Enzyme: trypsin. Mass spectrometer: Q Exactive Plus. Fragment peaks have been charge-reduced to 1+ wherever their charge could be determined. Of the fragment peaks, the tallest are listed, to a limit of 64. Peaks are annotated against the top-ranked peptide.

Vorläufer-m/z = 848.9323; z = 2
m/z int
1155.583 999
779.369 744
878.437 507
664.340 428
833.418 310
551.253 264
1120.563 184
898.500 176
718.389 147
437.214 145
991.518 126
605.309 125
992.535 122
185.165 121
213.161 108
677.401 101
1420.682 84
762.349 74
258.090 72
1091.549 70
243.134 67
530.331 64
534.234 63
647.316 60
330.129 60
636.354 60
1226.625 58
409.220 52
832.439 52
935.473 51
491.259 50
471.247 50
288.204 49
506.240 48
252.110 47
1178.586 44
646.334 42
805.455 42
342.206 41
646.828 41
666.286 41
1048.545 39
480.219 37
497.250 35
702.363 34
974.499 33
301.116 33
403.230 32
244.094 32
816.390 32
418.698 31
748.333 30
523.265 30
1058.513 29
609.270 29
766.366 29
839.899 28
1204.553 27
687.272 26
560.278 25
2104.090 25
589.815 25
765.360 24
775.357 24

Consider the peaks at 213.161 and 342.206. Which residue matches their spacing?
The gap equals 129.045 and corresponds to glutamate (E), which has a residue mass of 129.043.

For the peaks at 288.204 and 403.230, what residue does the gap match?
The interval measures 115.026 and matches aspartate (D), residue mass 115.027.

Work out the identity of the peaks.
y2 +LR 288.204, y3 +D 403.230, y8 898.500, y10 +PC(+57.02) 1155.583, y11 +A 1226.625, b2 +VI 213.161, b3 +E 342.206, b4 +E 471.247, y11-NH3²⁺ 605.309, a2 185.165, int EEA 330.129

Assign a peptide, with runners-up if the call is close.
1) VIEEAPC(+57.02)PVLDADLR (almost certain)

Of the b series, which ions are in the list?
b2, b3 and b4.